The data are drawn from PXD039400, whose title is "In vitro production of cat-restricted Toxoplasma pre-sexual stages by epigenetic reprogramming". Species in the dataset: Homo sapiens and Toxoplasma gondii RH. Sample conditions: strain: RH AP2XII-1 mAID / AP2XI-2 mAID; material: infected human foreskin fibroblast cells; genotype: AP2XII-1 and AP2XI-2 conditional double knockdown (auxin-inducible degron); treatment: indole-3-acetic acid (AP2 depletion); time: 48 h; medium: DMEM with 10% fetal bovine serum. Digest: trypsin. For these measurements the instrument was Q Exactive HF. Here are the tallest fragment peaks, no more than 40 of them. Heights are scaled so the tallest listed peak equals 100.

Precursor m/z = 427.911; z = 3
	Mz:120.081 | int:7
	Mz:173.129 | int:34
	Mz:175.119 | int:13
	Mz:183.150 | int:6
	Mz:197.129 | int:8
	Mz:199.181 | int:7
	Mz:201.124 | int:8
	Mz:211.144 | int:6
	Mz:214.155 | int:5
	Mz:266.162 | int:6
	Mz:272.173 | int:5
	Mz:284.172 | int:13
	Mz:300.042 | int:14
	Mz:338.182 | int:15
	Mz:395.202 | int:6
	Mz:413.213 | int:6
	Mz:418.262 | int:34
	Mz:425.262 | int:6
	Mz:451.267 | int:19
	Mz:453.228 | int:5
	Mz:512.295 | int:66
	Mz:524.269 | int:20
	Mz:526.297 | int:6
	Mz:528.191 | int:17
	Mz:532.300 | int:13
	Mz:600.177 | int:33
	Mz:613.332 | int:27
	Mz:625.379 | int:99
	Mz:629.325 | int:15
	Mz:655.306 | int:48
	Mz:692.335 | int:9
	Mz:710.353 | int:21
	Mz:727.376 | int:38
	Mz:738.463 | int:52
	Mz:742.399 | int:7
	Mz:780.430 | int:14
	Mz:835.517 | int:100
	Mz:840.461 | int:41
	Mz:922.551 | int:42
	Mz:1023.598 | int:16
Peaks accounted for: {"284.172": "y2", "413.213": "y3", "526.297": "y4", "613.332": "y5", "727.376": "y6", "840.461": "y7", "201.124": "b2", "266.162": "y2-H2O", "395.202": "y3-H2O", "710.353": "y6-NH3", "532.300": "y9-H2O^2", "173.129": "a2"}
Best candidate: SLQLLNSLEHK - 99%
PTMs: none
Elemental formula: C56H96N16O18
Matched intensity: 24%
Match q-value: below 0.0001
Measured neutral mass: 1280.711 Da
Residues whose order the peaks leave open: S1-L2, Q3-L4, H10-K11
Probable second peptide in the scan: AALTSPLLSLHR (3+), giving y1 175.119, y3 425.262, y4 512.295, y5 625.379, y6 738.463, y7 835.517, y8 922.551, y9 1023.598